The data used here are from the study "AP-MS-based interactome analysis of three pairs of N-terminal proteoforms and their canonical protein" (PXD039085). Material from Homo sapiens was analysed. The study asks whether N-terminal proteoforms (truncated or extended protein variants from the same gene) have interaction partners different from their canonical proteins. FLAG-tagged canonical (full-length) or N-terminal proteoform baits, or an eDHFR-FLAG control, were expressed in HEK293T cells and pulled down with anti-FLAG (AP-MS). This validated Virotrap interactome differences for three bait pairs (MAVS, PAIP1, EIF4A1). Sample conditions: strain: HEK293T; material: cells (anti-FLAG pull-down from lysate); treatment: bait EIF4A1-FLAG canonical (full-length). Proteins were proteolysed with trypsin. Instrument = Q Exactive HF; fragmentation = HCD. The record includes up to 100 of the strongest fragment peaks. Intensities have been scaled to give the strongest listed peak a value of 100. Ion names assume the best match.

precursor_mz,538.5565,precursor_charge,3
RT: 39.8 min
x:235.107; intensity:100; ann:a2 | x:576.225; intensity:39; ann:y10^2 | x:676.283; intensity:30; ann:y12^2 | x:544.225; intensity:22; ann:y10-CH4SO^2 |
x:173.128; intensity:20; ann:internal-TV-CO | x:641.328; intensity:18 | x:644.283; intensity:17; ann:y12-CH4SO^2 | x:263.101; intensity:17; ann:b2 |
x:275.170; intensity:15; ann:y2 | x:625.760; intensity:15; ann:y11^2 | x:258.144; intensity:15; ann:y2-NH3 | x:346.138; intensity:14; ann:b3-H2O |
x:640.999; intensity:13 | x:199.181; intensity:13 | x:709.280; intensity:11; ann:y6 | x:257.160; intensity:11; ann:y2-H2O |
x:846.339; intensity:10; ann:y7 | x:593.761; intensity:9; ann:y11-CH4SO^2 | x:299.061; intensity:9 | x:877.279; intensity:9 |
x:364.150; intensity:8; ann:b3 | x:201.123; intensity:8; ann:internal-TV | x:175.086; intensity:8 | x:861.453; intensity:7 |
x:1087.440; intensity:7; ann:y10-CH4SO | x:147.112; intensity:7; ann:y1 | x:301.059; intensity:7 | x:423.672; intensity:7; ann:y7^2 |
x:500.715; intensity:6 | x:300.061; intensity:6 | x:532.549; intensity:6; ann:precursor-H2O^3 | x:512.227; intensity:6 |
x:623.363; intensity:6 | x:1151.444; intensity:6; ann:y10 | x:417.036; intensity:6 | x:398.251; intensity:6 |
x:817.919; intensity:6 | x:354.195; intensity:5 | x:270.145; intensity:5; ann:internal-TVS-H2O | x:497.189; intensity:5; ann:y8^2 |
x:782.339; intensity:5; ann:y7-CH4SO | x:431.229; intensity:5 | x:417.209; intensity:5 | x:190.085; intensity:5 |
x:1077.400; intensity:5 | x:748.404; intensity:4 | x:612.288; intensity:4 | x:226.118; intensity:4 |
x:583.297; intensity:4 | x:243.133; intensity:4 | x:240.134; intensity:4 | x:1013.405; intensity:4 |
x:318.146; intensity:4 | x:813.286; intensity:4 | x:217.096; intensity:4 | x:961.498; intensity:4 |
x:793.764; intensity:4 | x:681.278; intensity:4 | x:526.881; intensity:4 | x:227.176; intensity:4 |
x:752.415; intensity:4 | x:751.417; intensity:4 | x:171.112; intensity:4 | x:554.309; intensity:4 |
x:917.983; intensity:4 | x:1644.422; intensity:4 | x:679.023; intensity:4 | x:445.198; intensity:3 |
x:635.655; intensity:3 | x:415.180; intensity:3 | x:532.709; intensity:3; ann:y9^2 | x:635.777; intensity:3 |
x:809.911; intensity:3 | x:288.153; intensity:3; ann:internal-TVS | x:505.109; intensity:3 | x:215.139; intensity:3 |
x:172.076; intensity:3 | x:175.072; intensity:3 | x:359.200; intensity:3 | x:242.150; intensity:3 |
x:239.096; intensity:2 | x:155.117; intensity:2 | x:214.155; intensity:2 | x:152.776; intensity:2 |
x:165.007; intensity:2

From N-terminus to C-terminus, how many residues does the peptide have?
The peptide is 14 residues long.

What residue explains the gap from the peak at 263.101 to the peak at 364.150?
Here the gap is 101.049, a match for threonine (T) with its residue mass of 101.048.

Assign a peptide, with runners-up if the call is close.
DFTVSAM(+15.99)HGDM(+15.99)DQK
How sure: 99%